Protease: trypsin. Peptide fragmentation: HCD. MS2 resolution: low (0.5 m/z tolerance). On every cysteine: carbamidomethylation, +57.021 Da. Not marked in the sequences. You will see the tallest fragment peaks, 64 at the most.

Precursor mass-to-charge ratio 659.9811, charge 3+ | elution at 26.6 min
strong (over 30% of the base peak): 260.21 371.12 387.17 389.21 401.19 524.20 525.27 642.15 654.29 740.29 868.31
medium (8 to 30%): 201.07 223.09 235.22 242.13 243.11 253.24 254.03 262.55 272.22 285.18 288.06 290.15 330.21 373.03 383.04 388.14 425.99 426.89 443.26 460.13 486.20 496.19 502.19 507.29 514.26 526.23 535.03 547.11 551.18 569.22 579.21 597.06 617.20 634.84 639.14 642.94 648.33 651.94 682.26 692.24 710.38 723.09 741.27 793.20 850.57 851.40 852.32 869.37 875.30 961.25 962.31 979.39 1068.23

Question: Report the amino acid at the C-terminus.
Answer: R = arginine.

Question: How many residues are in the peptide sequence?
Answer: 17 residues long.

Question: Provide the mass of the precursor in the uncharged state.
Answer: Result 1976.921 Da; calc: (m/z − 1.00728) × 3.

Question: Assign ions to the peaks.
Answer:
- 290.15: y(2)
- 387.17: y(3)
- 524.20: y(4)
- 262.55: y(4)²⁺
- 639.14: y(5)
- 740.29: y(6)
- 868.31: y(7)
- 535.03: y(9)²⁺
- 634.84: y(11)²⁺
- 460.13: b(4)
- 710.38: b(6)
- 579.21: b(5)-H2O
- 692.24: b(6)-H2O
- 979.39: b(9)-H2O
- 569.22: a(5)
- 682.26: a(6) or y(12)-H2O²⁺
- 654.29: prec-H2O³⁺
- 388.14: y(3) iso1
- 741.27: y(6) iso1
- 869.37: y(7) iso1

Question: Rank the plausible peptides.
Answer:
#1 ESENHLTVSLQTDHPDR [0.99]

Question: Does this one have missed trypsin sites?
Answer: Zero.

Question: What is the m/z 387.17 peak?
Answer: m/z 387.17 is y(3): the last 3 residues (PDR), charge 1+.

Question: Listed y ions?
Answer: y2, y3, y4, y5, y6, y7, y9 and y11.